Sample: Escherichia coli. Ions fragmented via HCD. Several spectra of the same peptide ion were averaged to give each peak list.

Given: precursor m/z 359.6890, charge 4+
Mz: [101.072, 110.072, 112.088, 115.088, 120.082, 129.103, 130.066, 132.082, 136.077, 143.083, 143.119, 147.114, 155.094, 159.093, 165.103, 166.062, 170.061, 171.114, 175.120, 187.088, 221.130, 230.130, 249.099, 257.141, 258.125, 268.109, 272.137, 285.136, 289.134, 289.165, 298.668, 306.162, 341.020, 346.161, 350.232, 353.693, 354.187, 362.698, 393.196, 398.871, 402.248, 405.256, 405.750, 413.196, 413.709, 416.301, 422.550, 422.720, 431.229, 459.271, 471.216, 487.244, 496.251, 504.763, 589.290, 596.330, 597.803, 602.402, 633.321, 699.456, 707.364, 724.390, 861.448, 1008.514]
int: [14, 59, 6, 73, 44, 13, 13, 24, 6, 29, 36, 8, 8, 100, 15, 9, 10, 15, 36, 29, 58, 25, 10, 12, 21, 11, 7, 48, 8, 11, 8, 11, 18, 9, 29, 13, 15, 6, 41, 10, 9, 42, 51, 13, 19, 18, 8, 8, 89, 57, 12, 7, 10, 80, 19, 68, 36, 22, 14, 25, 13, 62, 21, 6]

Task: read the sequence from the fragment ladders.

Taking the precursor at m/z 359.6890 with its charge of 4+, we get a neutral mass of 1434.727 Da.

Beginning at water plus a proton (19.018), read the y ions from the C-terminus:
y1 175.120: +156.102 = R
y2 289.165: +114.045 = N
y3 402.248: +113.083 = L/I
y4 459.271: +57.023 = G
y5 596.330: +137.059 = H
y6 724.390: +128.060 = Q
y7 861.448: +137.058 = H
y8 1008.514: +147.066 = F
Subtract the last y ion from the whole peptide (MH+): 427.22 = an unread stretch

Together the steps give (427.22 Da)FHQHGLNR, with each open stretch written as its mass. L = Leu or Ile.

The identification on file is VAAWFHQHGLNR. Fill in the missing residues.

Gap 427.22 -> VAAW (427.222)
Total: 1434.727 Da calculated, 1434.727 Da from the precursor.

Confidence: secure, 99%
Fragment annotation:
imm. Q	101.072
imm. H	110.072
imm. R-NH3	112.088
AA-CO internal	115.088
imm. F	120.082
AA internal	143.083
a2	143.119
imm. W	159.093
b2	171.114
y1	175.120
AW-CO internal	230.130
FH-CO internal	257.141
AW internal	258.125
y2-NH3	272.137
FH internal	285.136
y2	289.165
y5++	298.668
y6-NH3++	354.187
y6++	362.698
y9+++	398.871
y3	402.248
FHQ internal	413.196
y10+++	422.550
y7-NH3++	422.720
y7++	431.229
y4	459.271
WFH internal	471.216
y8-NH3++	496.251
y8++	504.763
y9-NH3++	589.290
y5	596.330
y9++	597.803
y10++	633.321
y6-NH3	707.364
y6	724.390
y7	861.448
y8	1008.514